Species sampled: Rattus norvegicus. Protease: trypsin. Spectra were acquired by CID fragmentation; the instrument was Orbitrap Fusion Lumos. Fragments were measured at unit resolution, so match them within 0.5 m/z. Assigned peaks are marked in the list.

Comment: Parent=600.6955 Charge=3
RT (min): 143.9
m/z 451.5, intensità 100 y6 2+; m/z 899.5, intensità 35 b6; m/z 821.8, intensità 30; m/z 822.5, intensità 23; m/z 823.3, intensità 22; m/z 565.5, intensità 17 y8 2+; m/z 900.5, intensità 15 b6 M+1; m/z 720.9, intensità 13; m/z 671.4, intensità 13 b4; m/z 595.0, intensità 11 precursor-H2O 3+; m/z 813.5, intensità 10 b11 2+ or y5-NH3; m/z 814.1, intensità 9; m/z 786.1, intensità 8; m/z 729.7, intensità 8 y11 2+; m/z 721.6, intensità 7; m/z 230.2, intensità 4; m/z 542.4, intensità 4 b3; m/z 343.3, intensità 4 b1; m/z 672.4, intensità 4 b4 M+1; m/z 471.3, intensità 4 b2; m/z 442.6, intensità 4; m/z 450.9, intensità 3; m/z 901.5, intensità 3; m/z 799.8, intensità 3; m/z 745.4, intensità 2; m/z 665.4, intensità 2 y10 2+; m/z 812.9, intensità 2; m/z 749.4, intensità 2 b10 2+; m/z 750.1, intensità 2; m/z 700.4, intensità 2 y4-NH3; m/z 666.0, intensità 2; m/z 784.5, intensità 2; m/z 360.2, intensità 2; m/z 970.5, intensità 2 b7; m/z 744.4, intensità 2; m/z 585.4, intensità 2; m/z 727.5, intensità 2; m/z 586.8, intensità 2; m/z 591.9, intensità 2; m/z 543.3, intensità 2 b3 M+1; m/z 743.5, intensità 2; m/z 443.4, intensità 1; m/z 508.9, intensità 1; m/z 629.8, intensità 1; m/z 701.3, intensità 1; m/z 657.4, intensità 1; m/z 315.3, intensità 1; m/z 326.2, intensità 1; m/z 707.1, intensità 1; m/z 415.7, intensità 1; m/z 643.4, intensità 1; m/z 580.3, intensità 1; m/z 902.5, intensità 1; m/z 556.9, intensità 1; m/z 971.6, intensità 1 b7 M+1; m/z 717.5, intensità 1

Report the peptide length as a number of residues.
12 residues in total.

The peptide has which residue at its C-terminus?
R, arginine.

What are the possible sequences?
(+229.16)-LQAEIDALK(+229.16)GQR 99%

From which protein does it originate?
Keratin, type II cytoskeletal 8 (Krt8, Q10758), residues 317 to 328 (other genes whose proteins hold it: 1).

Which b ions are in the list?
b1, b2, b3, b4, b6, b7 and b10.

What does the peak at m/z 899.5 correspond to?
The m/z 899.5 peak is b6, meaning the first 6 residues (LQAEID), charge 1+.